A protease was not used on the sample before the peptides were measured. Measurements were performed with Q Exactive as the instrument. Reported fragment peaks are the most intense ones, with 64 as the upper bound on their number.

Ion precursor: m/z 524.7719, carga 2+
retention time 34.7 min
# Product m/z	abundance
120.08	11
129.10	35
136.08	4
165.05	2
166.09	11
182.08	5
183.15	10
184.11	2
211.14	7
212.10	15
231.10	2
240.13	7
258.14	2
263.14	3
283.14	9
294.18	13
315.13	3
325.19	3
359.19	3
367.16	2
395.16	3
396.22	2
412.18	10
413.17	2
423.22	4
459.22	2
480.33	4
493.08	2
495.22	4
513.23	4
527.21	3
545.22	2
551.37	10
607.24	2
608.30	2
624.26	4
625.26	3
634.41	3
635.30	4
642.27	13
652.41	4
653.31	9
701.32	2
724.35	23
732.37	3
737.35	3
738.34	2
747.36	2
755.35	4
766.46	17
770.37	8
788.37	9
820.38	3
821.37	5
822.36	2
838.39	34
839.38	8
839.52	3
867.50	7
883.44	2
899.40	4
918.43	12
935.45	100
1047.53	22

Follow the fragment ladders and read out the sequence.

Charge 2+ and m/z 524.7719 put the neutral mass of the precursor at 1047.529 Da.

With water plus a proton (19.018) as the starting point, the y ladder from the C-terminus reads:
y1 166.09: +147.07 = F
y2 294.18: +128.09 = K
y3 423.22: +129.04 = E
y5 653.31: +230.09 = a gap consistent with E + T, or M + V
y6 724.35: +71.04 = A
y7 838.39: +114.04 = N
y8 935.45: +97.06 = P
Delta mass, final y ion to intact peptide (MH+): 113.09 = L/I

Beginning at a proton (1.007), read the b ions from the N-terminus:
b2 211.14: +210.13 = a gap consistent with L/I + P
b3 325.19: +114.05 = N
b4 396.22: +71.03 = A
b? 755.35: +359.13 = a gap, not read here
b? 883.44: +128.09 = K
Remainder from the last b ion to MH+ minus water: 147.09 = F

From these steps alone: LPNA[gap 230.09]EKF. Each L may be isoleucine.

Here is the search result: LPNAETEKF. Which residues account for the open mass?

230.09 Da is ET, whose residues add up to 230.090.
Total: 1047.524 Da calculated, 1047.529 Da from the precursor.

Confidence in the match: confident, 99%
Fragment annotation: 166.09 is y1, 183.15 is a2, 184.11 is internal PN-CO, 211.14 is b2, 212.10 is internal PN, 231.10 is internal ET, 240.13 is internal EK-H2O, 258.14 is internal EK, 283.14 is internal PNA, 294.18 is y2, 315.13 is internal NAE, 325.19 is b3, 359.19 is internal TEK, 396.22 is b4, 412.18 is internal PNAE, 423.22 is y3, 459.22 is y8-H2O²⁺, 513.23 is internal PNAET, 608.30 is b6-H2O, 635.30 is y5-H2O, 642.27 is internal PNAETE, 653.31 is y5, 724.35 is y6, 737.35 is b7-H2O, 755.35 is b7, 820.38 is y7-H2O, 821.37 is y7-NH3, 838.39 is y7, 883.44 is b8, 935.45 is y8
Likely interfering peptide: RPIIATNTY [z=2] - 182.08 is y1, 480.33 is b4, 551.37 is b5, 652.41 is b6, 766.46 is b7, 867.50 is b8